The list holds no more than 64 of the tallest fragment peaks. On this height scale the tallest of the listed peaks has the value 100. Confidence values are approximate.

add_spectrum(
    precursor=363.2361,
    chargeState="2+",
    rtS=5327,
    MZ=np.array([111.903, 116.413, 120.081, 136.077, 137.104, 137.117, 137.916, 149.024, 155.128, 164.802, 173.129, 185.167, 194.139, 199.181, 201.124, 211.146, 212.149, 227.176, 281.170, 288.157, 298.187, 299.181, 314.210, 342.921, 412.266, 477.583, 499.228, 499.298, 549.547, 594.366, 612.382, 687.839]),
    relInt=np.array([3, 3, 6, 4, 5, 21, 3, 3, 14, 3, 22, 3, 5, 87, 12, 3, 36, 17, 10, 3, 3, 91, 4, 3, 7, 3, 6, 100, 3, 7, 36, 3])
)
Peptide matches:
1. LLSISGK[+8.0142]: 0.60
2. LLSLSGK[+8.0142]: 0.35
The sequence fits with Ile and with Leu.
Neutral mass: 724.458 Da
Annotation, taking the likeliest candidate:
- 155.128: y1
- 212.149: y2
- 299.181: y3
- 412.266: y4
- 499.298: y5
- 612.382: y6
- 227.176: b2
- 314.210: b3
- 137.117: y1-H2O
- 194.139: y2-H2O
- 281.170: y3-H2O
- 594.366: y6-H2O
- 199.181: a2
- 173.129: int(LS-CO)
- 201.124: int(LS)
- 288.157: int(SIS)

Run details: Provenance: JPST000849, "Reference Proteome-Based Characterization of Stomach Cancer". Species: Homo sapiens. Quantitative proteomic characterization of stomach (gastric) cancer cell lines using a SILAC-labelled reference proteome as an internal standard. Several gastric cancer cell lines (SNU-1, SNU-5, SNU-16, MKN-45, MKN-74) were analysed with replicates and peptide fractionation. Sample conditions: strain: MKN-74; material: cells; health: stomach cancer; fraction: fraction 7. The peptides come from proteins digested with trypsin. Data were collected with HCD fragmentation on Q Exactive.